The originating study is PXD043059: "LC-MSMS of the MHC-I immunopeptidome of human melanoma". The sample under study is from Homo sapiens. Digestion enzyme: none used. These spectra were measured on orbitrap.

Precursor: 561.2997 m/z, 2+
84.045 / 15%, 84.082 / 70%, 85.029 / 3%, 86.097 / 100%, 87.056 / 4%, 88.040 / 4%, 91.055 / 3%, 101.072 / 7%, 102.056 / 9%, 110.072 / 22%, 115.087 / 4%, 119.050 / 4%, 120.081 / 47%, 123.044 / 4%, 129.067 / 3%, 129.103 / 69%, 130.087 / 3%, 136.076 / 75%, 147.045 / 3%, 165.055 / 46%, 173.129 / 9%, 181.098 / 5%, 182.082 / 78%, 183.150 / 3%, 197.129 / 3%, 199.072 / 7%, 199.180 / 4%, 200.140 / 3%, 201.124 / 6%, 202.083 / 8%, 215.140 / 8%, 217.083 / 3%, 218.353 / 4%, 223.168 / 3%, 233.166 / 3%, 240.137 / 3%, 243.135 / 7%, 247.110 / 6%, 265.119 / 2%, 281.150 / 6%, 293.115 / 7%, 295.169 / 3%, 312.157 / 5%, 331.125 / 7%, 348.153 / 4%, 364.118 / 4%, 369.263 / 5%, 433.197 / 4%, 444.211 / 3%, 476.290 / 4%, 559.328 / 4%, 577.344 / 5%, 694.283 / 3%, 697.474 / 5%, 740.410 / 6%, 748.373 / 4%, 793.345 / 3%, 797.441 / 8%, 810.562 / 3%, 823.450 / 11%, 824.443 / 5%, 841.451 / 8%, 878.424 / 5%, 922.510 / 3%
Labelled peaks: {"182.082": "y1", "281.150": "y2", "476.290": "b4", "577.344": "b5", "740.410": "b6", "841.451": "b7", "559.328": "b5-H2O", "823.450": "b7-H2O", "922.510": "b8-H2O", "84.082": "immonium K-NH3", "120.081": "immonium F", "136.076": "immonium Y"}
Peptide call: KTFVTYTVY (99%)
Monoisotopic mass: 1120.5805 Da
Mass error: +3.9 ppm
Matched intensity: 40%
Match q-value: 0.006
Protein: 26S proteasome non-ATPase regulatory subunit 6 (PSMD6, Q15008)
Organism: Homo sapiens
Residues whose order the peaks leave open: K1-V4